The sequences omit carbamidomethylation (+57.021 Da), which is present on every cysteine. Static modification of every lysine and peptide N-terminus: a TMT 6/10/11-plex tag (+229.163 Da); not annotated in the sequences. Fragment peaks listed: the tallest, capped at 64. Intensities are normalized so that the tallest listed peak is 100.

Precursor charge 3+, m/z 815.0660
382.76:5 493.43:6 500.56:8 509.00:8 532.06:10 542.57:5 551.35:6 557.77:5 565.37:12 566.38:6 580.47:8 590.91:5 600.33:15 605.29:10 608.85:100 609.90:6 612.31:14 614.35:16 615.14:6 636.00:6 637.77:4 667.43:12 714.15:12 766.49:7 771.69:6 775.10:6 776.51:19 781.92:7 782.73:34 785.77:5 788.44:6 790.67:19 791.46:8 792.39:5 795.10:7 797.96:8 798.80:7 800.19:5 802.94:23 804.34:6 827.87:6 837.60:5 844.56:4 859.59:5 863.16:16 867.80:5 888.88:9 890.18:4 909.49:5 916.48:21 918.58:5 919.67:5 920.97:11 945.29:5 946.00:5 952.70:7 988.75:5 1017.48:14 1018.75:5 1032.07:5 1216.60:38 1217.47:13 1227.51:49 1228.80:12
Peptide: ST[+79.9663]GGPPGPGPLPGPQGLSSSSGSR (45%); S[+79.9663]TGGPPGPGPLPGPQGLSSSSGSR (45%)
Protein: Arf-GAP with GTPase, ANK repeat and PH domain-containing protein 2 (Agap2, Q3UHD9)
Residues: 349-372
Measured neutral mass: 2442.176 Da
Ion assignments (best match): 493.43 -> y5; 532.06 -> y11^2; 580.47 -> y6; 608.85 -> y13^2; 612.31 -> b4; 667.43 -> y7; 714.15 -> y15^2; 782.73 -> p-H3PO4^3; 788.44 -> b6-H2O; 837.60 -> y9; 863.16 -> b7; 888.88 -> b17^2; 916.48 -> y20^2; 945.29 -> y21^2; 1017.48 -> b9; 1216.60 -> y13; 1217.47 -> y13 isotope; 1227.51 -> b11

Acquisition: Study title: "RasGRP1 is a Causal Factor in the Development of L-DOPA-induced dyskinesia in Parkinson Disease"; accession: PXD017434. organism=Mus musculus. The study asks how striatal RasGRP1 contributes to L-DOPA-induced dyskinesia in a 6-hydroxydopamine lesioned mouse model of Parkinson disease. Striatum from wild type and RasGRP1 knockout mice treated with L-DOPA was analysed by TMT-labelled phosphoproteomics, with both genotypes multiplexed in each plex. Recorded for this sample: material: striatum; treatment: L-DOPA; extract: phosphopeptide enrichment (Fe-NTA). Protein digestion was performed with trypsin. Note that the data were acquired on Orbitrap Fusion with CID fragmentation. Low-resolution MS/MS; allow 0.5 m/z on fragment masses.